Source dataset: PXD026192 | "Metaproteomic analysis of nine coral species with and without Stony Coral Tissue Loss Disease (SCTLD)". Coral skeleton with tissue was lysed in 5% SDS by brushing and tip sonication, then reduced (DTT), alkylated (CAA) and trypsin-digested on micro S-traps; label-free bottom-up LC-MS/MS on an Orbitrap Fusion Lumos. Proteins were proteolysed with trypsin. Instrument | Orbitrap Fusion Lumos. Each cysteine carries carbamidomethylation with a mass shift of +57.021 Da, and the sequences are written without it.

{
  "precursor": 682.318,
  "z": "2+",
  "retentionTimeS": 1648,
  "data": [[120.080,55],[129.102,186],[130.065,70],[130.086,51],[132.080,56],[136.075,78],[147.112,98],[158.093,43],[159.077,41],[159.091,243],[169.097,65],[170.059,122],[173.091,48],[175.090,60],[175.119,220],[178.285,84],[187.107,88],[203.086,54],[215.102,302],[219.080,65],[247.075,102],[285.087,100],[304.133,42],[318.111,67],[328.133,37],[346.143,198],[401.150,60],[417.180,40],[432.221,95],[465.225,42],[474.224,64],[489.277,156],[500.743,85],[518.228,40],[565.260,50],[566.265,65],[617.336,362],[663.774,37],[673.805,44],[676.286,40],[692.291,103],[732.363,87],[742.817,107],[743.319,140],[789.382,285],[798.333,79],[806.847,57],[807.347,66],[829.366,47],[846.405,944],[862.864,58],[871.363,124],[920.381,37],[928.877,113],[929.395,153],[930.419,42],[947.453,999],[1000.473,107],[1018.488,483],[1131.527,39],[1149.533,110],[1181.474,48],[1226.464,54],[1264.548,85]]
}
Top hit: VDMATGGDQGGSIR - 99%
Modifications: none
Calculated mass: 1362.6198 Da
Bonds covered: 10 of 13
Neutral mass: 1362.621 Da
Specificity: one end was not made by the enzyme
Explained peaks:
mz,ion
158.09,y1-NH3
159.08,internal TG
173.09,internal AT
175.09,internal MA-CO
175.12,y1
187.11,a2
203.09,internal MA
215.10,b2
219.08,internal DM-CO
247.08,internal DM
304.13,internal MAT
318.11,internal DMA
328.13,b3-H2O
346.14,b3
417.18,b4
465.23,y10-H2O++
489.28,y5
500.74,y11-H2O++
518.23,b5
566.27,y12-H2O++
617.34,y6
673.81,prec-NH3++
732.36,y7
789.38,y8
846.41,y9
930.42,y10-NH3
947.45,y10
1000.47,y11-H2O
1018.49,y11
1131.53,y12-H2O
1149.53,y12
1264.55,y13